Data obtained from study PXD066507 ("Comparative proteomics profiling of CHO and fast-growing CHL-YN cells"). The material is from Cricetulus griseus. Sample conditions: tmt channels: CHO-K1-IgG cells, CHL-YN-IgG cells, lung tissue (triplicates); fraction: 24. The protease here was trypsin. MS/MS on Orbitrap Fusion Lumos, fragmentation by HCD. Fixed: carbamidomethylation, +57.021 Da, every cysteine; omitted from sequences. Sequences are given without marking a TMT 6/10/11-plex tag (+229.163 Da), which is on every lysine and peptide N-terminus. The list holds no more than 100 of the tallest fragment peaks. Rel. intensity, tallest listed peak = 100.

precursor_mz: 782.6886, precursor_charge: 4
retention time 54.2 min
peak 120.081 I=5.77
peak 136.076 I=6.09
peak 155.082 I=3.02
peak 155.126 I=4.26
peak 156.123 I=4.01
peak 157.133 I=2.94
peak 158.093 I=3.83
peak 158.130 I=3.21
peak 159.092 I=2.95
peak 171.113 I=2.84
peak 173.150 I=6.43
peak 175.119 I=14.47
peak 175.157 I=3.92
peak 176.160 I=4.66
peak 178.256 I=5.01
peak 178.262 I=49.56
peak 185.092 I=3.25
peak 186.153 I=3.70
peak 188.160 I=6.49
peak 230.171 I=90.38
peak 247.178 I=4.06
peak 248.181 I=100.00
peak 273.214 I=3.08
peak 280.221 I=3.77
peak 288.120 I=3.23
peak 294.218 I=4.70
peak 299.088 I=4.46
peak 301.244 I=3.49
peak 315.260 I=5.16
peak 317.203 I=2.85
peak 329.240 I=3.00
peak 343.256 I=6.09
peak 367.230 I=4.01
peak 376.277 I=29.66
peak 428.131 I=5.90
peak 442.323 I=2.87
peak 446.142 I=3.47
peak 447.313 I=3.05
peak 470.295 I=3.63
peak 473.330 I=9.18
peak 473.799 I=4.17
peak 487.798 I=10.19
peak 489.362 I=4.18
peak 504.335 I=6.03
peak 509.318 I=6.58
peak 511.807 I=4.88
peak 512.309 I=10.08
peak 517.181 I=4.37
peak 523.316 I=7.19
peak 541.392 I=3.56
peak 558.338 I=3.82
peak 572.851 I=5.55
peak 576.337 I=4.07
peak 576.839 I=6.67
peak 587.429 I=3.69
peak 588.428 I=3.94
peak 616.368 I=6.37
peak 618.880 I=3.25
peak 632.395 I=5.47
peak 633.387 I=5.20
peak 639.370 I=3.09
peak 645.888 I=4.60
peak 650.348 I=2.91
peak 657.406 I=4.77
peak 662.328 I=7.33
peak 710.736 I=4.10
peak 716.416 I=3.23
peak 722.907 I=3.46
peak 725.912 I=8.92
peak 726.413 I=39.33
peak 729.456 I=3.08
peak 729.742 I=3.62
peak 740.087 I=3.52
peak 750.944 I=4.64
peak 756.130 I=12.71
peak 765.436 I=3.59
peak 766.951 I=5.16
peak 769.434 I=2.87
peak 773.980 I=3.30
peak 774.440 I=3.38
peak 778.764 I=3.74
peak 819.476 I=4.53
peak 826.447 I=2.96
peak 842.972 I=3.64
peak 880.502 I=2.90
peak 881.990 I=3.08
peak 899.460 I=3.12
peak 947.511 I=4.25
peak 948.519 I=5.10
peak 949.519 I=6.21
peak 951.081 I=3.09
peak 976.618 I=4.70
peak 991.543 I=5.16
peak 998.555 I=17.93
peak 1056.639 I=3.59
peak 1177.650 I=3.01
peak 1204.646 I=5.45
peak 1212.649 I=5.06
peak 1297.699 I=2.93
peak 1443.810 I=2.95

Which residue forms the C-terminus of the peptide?
R, that is, arginine.

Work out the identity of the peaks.
y1 = 175.12, y5 = 558.34, y6 = 657.41, y9 = 998.56, y11 = 1212.65, y13^2+ = 842.97, b1 = 587.43, b1^2+ = 294.22, b4^2+ = 487.80, b5^2+ = 523.32, b6^2+ = 572.85, b7^2+ = 616.37, b9 = 1443.81, b11^3+ = 639.37, b13^3+ = 710.74, b14^3+ = 729.74, b15^3+ = 778.76, y1-NH3 = 158.09, imm F = 120.08, intact tag = 230.17

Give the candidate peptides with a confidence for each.
KICNAVSPDKDVDGFHVINVGR (near certain, 99%)